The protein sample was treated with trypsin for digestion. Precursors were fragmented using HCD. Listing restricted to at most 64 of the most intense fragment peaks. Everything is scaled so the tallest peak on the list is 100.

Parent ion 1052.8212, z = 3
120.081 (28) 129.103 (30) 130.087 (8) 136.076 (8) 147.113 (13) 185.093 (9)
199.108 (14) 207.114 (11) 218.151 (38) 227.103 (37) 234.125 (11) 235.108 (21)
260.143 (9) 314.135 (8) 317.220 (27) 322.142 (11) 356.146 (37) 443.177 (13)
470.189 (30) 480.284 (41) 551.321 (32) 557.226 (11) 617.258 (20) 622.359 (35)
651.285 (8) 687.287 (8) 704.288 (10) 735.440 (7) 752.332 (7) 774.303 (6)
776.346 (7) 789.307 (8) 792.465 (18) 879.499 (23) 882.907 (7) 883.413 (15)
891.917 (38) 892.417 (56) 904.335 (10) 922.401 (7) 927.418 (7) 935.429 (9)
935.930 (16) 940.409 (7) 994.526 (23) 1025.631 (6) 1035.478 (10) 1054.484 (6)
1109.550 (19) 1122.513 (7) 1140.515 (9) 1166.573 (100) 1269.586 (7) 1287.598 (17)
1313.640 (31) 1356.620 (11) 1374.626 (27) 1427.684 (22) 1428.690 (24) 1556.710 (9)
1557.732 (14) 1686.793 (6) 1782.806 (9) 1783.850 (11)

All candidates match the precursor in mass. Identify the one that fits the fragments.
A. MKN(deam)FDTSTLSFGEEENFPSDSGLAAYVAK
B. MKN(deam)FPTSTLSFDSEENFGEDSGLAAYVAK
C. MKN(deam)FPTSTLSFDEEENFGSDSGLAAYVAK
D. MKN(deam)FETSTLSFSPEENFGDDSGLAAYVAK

Chosen: D (MKN(deam)FETSTLSFSPEENFGDDSGLAAYVAK). Compare the matched b and y ions: 12 for A, 12 for B, 12 for C and 23 for D.

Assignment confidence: 0.99
Annotation:
y12 1166.573
y17^2+ isotope 892.417
y4 480.284
y17^2+ 891.917
y2 218.151
int PE 227.103
int PEE 356.146
y6 622.359
y5 551.321
y13 1313.640
y1-H2O 129.103
int PEEN 470.189
immonium F 120.081
b12 1374.626
y3 317.220
y14 isotope 1428.690
y10 994.526
y9 879.499
y14 1427.684
int SF 235.108
int PEENF 617.258
y11 1109.550
y8 792.465
b11 1287.598
y18^2+ isotope 935.930
int PE-CO 199.108
y1 147.113
int SPEE 443.177
int SFS 322.142
int SF-CO 207.114
b12-H2O 1356.620
b9-H2O 1035.478
y18^2+ 935.429
b2 260.143
int SP 185.093
immonium Y 136.076
int SPE 314.135
y1-NH3 130.087
b5 651.285
b8 940.409
y7 735.440
b6 752.332
y17-H2O^2+ 882.907
b16^2+ 922.401
b10-H2O 1122.513
b11-H2O 1269.586